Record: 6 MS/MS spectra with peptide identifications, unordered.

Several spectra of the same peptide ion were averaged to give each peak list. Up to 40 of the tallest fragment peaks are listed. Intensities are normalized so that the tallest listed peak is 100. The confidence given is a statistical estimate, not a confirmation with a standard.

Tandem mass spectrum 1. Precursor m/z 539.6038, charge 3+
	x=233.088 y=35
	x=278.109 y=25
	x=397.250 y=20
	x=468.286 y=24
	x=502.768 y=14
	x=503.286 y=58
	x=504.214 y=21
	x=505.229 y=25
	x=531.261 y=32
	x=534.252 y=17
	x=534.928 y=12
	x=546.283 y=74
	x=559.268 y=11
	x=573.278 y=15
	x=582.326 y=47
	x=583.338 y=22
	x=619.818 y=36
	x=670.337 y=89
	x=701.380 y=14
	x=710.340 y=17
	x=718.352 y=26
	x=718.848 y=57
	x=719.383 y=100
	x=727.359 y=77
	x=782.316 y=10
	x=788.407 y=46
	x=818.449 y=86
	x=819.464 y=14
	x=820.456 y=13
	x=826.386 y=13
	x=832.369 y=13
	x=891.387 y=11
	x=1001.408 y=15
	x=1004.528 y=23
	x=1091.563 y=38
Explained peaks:
ion	m/z
y6+	719.383
y11++	670.337
y7+	818.449
y12++	727.359
y9++	546.283
y12-NH3++	718.848
y5+	582.326
y9+	1091.563
y10++	619.818
y12-H2O++	718.352
b2+	278.109
y4+	468.286
y8+	1004.528
y5+ isotope	583.338
y3+	397.250
y8++	502.768
y7+ isotope	819.464
y7+ 2nd isotope	820.456
Peptide call: YNTFSWVHNAHLK
Chance of being right: 0.99
Modifications: none
Bonds covered: 10 of 12

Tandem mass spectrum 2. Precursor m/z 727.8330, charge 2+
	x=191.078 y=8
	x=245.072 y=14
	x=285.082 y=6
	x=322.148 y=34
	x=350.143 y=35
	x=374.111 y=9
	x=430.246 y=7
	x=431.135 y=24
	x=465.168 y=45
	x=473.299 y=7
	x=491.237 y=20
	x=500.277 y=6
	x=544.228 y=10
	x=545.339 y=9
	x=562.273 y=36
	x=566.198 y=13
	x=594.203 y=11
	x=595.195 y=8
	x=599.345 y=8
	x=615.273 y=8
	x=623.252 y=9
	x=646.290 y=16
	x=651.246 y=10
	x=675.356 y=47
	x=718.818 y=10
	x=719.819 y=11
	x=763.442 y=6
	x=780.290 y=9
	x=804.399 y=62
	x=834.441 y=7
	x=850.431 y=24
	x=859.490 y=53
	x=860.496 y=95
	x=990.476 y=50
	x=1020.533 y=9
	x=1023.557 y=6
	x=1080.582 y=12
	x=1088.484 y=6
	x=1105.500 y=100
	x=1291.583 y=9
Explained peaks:
ion	m/z
y9+	1105.500
y7+	804.399
y8+	990.476
y6+	675.356
b3+	465.168
y5+	562.273
b2+	350.143
a2+	322.148
y4+	491.237
y10++	646.290
internal-DWEL	544.228
prec-H2O++	718.818
b4+	651.246
b5+	780.290
y10+	1291.583
a4+	623.252
y9-NH3+	1088.484
Peptide call: YWDWELANETK
Chance of being right: 0.99
Modifications: none
Bonds covered: 7 of 10

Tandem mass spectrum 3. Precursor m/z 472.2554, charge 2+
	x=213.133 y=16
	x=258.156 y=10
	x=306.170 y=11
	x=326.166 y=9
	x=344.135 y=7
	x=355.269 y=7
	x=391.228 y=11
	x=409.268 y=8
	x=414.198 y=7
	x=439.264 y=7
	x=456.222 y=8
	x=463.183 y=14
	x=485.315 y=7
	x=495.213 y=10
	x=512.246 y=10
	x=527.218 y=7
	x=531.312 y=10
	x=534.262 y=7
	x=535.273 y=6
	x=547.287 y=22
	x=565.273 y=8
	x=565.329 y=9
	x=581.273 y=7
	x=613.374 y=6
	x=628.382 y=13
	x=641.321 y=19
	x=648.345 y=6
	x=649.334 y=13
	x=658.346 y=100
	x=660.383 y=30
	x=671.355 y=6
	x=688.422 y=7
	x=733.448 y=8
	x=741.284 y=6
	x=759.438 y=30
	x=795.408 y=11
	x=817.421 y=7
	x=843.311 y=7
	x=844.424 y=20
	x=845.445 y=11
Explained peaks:
ion	m/z
y5+	658.346
y6+	844.424
y5-NH3+	641.321
internal-WPLD	512.246
a2+	258.156
internal-PLD	326.166
y6-NH3++	414.198
Peptide call: VWWPLDK
Chance of being right: 0.90
Modifications: none
Bonds covered: 2 of 6

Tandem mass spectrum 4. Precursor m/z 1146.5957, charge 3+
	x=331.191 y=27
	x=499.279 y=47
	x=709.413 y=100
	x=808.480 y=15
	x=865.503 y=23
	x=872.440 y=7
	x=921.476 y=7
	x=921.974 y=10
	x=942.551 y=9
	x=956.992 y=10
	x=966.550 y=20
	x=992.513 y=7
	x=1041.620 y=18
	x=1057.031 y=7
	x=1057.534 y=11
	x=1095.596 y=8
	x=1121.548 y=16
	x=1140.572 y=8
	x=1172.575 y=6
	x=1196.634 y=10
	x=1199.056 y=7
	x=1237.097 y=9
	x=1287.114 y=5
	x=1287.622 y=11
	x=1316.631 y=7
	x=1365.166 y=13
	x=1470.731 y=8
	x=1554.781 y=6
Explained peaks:
ion	m/z
y7+	709.413
y5+	499.279
y3+	331.191
y9+	865.503
y10+	966.550
b9+	1041.620
b20++	1121.548
y8+	808.480
b25++	1365.166
b23++ isotope	1287.622
b19++ isotope	1057.534
b17++	956.992
y12+	1196.634
b16++ isotope	921.974
b8+	942.551
prec-H2O+++	1140.572
y11+	1095.596
y23++	1199.056
b16++	921.476
b18++	992.513
b19++	1057.031
b23++	1287.114
Peptide call: VEVKPILYVPSTDDWVAAEETETGVPLPAPSK
Chance of being right: 0.90
Modifications: none
Bonds covered: 14 of 31

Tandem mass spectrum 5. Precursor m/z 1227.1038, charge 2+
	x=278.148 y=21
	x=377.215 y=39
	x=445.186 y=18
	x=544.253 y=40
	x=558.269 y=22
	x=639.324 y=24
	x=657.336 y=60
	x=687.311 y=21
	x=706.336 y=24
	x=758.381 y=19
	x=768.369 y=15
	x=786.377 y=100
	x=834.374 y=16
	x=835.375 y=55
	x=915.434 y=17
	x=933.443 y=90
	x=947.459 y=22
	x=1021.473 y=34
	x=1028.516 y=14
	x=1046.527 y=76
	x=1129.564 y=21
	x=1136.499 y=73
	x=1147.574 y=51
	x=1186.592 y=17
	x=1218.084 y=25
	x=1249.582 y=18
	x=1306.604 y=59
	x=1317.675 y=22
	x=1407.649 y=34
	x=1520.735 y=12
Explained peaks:
ion	m/z
b7+	786.377
b8+	933.443
b9+	1046.527
y10+	1136.499
b6+	657.336
y12+	1306.604
y7+	835.375
b10+	1147.574
b5+	544.253
y3+	377.215
y9+	1021.473
y13+	1407.649
prec-H2O++	1218.084
y6+	706.336
b6-H2O+	639.324
b12+	1317.675
b10-H2O+	1129.564
y2+	278.148
a7+	758.381
internal-SEVE	445.186
y11+	1249.582
b8-H2O+	915.434
b11-H2O+	1186.592
b7-H2O+	768.369
b9-H2O+	1028.516
y14+	1520.735
Peptide call: VSEVELEFLTGIDSVEDDVVMK
Chance of being right: 0.98
Modifications: none
Bonds covered: 13 of 21

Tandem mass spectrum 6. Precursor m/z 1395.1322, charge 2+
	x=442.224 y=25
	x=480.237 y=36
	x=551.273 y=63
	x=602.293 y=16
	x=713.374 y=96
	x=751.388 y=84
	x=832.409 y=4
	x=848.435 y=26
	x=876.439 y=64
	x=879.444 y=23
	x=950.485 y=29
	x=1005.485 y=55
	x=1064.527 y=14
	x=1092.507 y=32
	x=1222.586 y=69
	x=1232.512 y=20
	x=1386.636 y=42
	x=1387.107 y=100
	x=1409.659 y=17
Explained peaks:
ion	m/z
b7+	713.374
y7+	751.388
y12+	1222.586
b8+	876.439
y5+	551.273
b9+	1005.485
y4+	480.237
b10+	1092.507
y9+	950.485
a8+	848.435
b4+	442.224
y8+	879.444
y10+	1064.527
Peptide call: VNIDTGLYESC[Carbamidomethyl]EGEGTNAQSLADFAK
Chance of being right: 0.90
Modifications: carbamidomethylation on C11
Bonds covered: 12 of 25

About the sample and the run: The sample analysed here came from Zea mays. Dissociation method: CID.